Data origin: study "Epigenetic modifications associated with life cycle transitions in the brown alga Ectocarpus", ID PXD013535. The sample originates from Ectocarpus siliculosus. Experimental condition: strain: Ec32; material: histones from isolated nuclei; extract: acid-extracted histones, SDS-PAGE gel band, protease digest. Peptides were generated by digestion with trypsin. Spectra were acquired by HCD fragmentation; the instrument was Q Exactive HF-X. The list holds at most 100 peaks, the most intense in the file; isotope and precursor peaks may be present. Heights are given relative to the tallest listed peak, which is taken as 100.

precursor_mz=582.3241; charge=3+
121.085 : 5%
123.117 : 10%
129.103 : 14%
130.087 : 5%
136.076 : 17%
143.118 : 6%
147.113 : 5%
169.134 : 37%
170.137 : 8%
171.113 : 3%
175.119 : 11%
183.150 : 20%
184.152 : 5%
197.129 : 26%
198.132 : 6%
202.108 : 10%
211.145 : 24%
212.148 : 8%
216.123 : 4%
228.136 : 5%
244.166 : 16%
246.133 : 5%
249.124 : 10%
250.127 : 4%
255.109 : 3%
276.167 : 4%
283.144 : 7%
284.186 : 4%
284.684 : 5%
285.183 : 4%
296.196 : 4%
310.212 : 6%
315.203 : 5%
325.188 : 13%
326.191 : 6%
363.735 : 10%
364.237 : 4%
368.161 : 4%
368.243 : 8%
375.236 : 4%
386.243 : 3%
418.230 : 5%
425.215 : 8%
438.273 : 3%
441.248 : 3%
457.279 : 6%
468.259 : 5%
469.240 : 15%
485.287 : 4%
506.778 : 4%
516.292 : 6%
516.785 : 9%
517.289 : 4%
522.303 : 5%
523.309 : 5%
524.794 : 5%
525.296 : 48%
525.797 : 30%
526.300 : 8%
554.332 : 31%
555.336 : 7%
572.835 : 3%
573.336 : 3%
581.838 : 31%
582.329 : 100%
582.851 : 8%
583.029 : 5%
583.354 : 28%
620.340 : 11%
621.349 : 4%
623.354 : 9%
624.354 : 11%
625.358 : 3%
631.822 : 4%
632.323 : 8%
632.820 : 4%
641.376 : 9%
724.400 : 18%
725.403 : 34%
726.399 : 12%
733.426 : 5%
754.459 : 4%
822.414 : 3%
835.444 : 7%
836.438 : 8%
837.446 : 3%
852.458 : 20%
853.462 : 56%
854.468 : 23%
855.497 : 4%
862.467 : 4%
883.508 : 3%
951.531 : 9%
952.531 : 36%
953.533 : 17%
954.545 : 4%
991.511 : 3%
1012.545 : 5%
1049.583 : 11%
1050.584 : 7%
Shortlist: {"RKGEIGLEEIYAAAPK": "99%"}
Modifications: none
Calculated mass: 1743.9519 Da
Mass error: -0.8 ppm
Share of listed intensity explained: 20%
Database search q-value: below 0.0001
Precursor neutral mass: 1743.950 Da
Order not shown by the fragments: R1-G6
Assignments: p+++ 582.33 | immonium Y 136.08 | y2+ 244.17 | y1-H2O+ 129.10 | y6+ 620.34 | b6+ 641.38 | y5+ 457.28 | y1+ 147.11 | b9+ 1012.55 | y3+ 315.20 | y1-NH3+ 130.09 | y7+ 733.43 | y8+ 862.47 | b7+ 754.46 | y6+ iso1 621.35 | b9++ 506.78 | y9+ 991.51 | b8+ 883.51 | y4+ 386.24